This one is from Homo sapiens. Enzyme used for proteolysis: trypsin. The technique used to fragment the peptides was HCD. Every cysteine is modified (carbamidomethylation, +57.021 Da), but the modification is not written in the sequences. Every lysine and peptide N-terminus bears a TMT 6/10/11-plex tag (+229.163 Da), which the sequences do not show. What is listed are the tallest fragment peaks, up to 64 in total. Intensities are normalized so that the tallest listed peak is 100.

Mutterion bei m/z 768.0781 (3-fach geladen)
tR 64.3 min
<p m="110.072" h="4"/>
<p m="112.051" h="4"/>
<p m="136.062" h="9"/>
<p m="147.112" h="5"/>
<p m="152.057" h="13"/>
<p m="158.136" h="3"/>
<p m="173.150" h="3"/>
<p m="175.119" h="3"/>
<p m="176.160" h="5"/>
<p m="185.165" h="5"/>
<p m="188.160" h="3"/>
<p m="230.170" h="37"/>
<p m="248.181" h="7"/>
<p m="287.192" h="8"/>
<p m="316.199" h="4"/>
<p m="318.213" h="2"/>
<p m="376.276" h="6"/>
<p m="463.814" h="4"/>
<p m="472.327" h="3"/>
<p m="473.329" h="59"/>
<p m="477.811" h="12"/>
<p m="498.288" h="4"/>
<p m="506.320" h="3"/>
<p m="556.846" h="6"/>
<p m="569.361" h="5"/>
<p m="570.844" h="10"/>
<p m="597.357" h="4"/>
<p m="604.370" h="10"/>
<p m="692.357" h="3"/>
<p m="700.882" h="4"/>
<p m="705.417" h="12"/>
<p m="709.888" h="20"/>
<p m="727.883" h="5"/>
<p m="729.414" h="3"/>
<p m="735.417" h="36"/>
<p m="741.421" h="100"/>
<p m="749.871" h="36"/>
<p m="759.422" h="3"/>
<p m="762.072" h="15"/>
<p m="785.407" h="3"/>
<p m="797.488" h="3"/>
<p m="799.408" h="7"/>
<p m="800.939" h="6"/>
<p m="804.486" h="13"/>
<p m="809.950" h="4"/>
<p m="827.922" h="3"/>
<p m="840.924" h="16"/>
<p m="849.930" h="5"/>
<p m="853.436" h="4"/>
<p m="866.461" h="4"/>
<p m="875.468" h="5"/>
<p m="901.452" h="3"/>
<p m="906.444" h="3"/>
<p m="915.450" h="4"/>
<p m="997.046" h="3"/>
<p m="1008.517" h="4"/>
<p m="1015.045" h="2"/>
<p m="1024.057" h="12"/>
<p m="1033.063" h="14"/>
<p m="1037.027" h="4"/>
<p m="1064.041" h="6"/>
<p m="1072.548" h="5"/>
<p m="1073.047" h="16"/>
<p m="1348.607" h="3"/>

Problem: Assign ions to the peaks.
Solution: 376.276 y1, 473.329 y2, 604.370 y3, 705.417 y4, 804.486 y5, 1348.607 y9, 853.436 y10 2+, 1008.517 y13 2+, 287.192 b1, 498.288 b3, 597.357 b4, 477.811 b5 2+, 506.320 b6 2+, 570.844 b7 2+, 692.357 b8 2+, 749.871 b9 2+, 799.408 b10 2+, 849.930 b11 2+, 915.450 b12 2+, 840.924 b11-H2O 2+, 906.444 b12-H2O 2+, 569.361 a4, 735.417 prec-H3PO4 3+, 762.072 prec-H2O 3+, 230.170 whole tag

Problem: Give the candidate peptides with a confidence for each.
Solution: GPNVKGEY(ph)DVTMPK - almost certain